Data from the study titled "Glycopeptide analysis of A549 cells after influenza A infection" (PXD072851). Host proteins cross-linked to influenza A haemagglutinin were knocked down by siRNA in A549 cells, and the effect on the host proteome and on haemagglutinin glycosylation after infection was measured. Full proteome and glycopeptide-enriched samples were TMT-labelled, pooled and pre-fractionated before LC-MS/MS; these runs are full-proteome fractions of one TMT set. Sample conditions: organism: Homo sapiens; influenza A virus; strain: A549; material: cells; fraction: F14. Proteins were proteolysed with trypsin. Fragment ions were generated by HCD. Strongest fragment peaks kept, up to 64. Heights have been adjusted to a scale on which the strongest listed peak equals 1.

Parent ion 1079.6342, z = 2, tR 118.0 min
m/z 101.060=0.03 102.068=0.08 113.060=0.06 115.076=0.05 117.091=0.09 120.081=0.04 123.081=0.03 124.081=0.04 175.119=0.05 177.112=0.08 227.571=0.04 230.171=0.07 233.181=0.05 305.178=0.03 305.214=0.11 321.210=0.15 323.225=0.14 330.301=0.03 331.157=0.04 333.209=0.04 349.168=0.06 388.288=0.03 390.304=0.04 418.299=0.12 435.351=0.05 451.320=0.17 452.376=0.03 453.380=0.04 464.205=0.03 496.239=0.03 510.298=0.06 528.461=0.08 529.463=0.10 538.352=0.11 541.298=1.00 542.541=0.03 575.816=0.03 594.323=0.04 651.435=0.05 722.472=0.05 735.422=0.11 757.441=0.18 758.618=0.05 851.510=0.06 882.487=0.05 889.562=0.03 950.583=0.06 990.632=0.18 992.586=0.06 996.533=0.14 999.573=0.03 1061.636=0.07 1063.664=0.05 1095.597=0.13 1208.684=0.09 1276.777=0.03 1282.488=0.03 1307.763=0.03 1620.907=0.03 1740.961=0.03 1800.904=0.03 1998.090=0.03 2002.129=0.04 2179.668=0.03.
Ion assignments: 120.081 = immonium F; 305.214 = tag ion; 390.304 = a1; 418.299 = b1; 451.320 = y1; 538.352 = y2; 651.435 = y3; 722.472 = y4; 735.422 = b4; 851.510 = y5; 882.487 = b5; 950.583 = y6; 996.533 = b6; 1063.664 = y7; 1095.597 = b7; 1208.684 = b8; 1276.777 = y9; 1307.763 = b9; 1620.907 = b12; 1740.961 = y13
Matches: {"[TMTpro]-LTTDFNVIVEALSK[TMTpro]": "confident"}
Elemental formula: C86[13C]14H166N18[15N]4O29
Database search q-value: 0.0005
Protein match: Lupus La protein (SSB, P05455)
Position in protein: 61-74
Order not shown by the fragments: T2-D4